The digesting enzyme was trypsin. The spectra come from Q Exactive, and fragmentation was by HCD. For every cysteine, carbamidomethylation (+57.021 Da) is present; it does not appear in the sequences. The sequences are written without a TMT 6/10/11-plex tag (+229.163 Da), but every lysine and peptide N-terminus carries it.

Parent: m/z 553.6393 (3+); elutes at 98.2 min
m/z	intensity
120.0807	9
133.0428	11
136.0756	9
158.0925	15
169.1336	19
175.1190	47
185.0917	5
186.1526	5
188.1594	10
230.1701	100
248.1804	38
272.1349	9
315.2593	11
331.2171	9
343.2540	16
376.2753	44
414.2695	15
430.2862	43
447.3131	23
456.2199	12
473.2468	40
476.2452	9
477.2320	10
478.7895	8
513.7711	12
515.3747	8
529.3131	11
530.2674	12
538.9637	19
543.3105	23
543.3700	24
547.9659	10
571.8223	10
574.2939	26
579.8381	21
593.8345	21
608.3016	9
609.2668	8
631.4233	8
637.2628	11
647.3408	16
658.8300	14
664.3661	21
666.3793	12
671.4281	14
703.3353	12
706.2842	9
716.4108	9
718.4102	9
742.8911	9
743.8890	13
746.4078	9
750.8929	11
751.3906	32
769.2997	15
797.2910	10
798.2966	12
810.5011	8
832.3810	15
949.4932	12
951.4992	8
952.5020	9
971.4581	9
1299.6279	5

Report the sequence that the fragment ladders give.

The precursor, m/z 553.6393 with charge state 3+, has neutral mass 1657.896 Da.

With water plus a proton (19.018) as the starting point, the y ladder from the C-terminus reads:
y1 175.1190: +156.1012 = R
y? 473.2468: +298.1278 = an unassigned stretch
y? 574.2939: +101.0471 = T
y? 703.3353: +129.0414 = E
y? 832.3810: +129.0457 = E
The last y ion falls 826.52 short of MH+, which corresponds to an unassigned stretch

b ions: N-terminus first, starting mass one proton (1.007):
b1 343.2540: +342.2467 = L/I with the terminal +229.16
b2 430.2862: +87.0322 = S
b3 543.3700: +113.0838 = L/I
b4 671.4281: +128.0581 = Q

b 671.4281 plus y 832.3810 differs from the neutral mass plus two protons by 156.10 = R

That gives LSLQREET<298.1278>R; these steps do not settle the rest. Any L could be I.

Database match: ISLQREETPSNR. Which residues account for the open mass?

298.1278 = PSN (calculated 298.128)
Peptide mass: 1657.895 Da (calculated).

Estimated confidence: 0.99
Identified fragments: y1+ at 175.1190, y4+ at 473.2468, y5+ at 574.2939, y6+ at 703.3353, y7+ at 832.3810, y11++ at 658.8300, b1+ at 343.2540, b2+ at 430.2862, b3+ at 543.3700, b4+ at 671.4281, b5++ at 414.2695, b6++ at 478.7895, b7++ at 543.3105, b8++ at 593.8345, b11++ at 742.8911, y1-NH3+ at 158.0925, y2-NH3+ at 272.1349, y4-NH3+ at 456.2199, y8-NH3+ at 971.4581, y11-NH3+ at 1299.6279, b5-NH3+ at 810.5011, a1+ at 315.2593, a3+ at 515.3747, parent-NH3+++ at 547.9659, intact tag at 230.1701